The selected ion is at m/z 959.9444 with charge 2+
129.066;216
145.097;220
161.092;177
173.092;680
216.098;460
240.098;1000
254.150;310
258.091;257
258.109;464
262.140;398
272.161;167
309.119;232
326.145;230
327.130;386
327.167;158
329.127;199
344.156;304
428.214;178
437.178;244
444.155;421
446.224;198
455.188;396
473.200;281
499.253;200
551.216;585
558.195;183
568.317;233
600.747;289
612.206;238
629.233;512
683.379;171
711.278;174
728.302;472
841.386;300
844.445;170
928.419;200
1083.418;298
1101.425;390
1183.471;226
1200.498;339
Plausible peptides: {"EQSQPC(+57.02)ADNAVLSSGLTAA": 0.90}
PTMs: carbamidomethylation on C6; Mass error: +0.2 ppm; Intensity explained: 53%; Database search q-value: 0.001; Protein match: Casein kinase II subunit alpha' (CSNK2A2, P19784); Position in protein: 331-349; Species: Homo sapiens
What each peak is:
129.066;216 <unassigned>
145.097;220 <unassigned>
161.092;177 <y2+>
173.092;680 <unassigned>
216.098;460 <unassigned>
240.098;1000 <b2-H2O+>
254.150;310 <GLT-H2O internal>
258.091;257 <unassigned>
258.109;464 <b2+>
262.140;398 <y3+>
272.161;167 <GLT internal>
309.119;232 <unassigned>
326.145;230 <QSQ-H2O internal>
327.130;386 <b3-H2O+>
327.167;158 <unassigned>
329.127;199 <PC(+57.02)A internal>
344.156;304 <QSQ internal>
428.214;178 <unassigned>
437.178;244 <unassigned>
444.155;421 <PC(+57.02)AD internal>
446.224;198 <unassigned>
455.188;396 <b4-H2O+>
473.200;281 <b4+>
499.253;200 <unassigned>
551.216;585 <unassigned>
558.195;183 <PC(+57.02)ADN internal>
568.317;233 <unassigned>
600.747;289 <unassigned>
612.206;238 <unassigned>
629.233;512 <PC(+57.02)ADNA internal>
683.379;171 <unassigned>
711.278;174 <unassigned>
728.302;472 <unassigned>
841.386;300 <unassigned>
844.445;170 <unassigned>
928.419;200 <unassigned>
1083.418;298 <b10-H2O+>
1101.425;390 <b10+>
1183.471;226 <b11-NH3+>
1200.498;339 <b11+>

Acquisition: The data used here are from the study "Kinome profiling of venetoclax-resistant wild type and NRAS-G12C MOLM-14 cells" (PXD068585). The sample analysed here came from Homo sapiens. Experimental condition: strain: MOLM-14; material: cells; genotype: NRAS G12C; extract: multiplexed kinase inhibitor bead enrichment. Protease for the digest: trypsin. Recorded with HCD fragmentation (instrument: Q Exactive HF).